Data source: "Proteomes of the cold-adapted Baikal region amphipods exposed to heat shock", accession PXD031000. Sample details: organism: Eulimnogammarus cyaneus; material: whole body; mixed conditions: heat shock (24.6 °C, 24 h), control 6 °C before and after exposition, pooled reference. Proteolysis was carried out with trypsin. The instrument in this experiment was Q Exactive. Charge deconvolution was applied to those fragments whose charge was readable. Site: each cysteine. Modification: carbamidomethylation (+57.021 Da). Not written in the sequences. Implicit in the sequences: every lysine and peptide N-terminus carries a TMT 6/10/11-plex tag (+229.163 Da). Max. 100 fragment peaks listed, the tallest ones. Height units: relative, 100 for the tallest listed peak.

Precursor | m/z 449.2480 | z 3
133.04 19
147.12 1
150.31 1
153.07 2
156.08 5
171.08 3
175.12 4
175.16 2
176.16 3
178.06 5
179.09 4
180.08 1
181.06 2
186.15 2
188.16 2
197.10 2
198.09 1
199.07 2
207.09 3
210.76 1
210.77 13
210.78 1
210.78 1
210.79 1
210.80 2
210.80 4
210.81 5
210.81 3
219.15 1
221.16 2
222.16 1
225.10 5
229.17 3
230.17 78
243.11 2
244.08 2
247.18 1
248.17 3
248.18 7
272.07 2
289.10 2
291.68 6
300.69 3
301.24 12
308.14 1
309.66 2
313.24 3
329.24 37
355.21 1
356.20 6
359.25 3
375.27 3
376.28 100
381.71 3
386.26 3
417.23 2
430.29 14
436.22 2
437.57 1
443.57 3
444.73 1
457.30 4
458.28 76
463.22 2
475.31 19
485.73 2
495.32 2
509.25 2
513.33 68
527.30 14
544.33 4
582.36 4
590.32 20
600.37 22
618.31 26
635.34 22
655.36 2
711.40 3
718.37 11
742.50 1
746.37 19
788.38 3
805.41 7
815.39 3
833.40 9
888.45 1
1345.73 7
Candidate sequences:
- VECQSHK (highly likely, 95%)
Modifications: only the fixed ones | Intensity explained: 76% | Cleavages seen: 6 of 6 | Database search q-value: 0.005 | Order not shown by the fragments: none
Fragment ions:
133.04,C(cam) immonium
197.10,int(SH-CO)
207.09,int(SH-H2O)
225.10,int(SH)
230.17,whole tag
289.10,int(CQ)
291.68,y(3)-H2O(2+)
300.69,y(3)(2+)
301.24,a(1)
329.24,b(1)
356.20,y(4)-NH3(2+)
359.25,y(1)-NH3
376.28,y(1)
430.29,a(2)
436.22,y(5)-NH3(2+)
443.57,prec-NH3(3+)
444.73,y(5)(2+)
458.28,b(2)
485.73,b(6)(2+)
495.32,y(2)-H2O
509.25,y(6)(2+)
513.33,y(2)
582.36,y(3)-H2O
590.32,a(3)
600.37,y(3)
618.31,b(3)
711.40,y(4)-NH3
718.37,a(4)
746.37,b(4)
805.41,a(5)
815.39,b(5)-H2O
833.40,b(5)
888.45,y(5)
1345.73,prec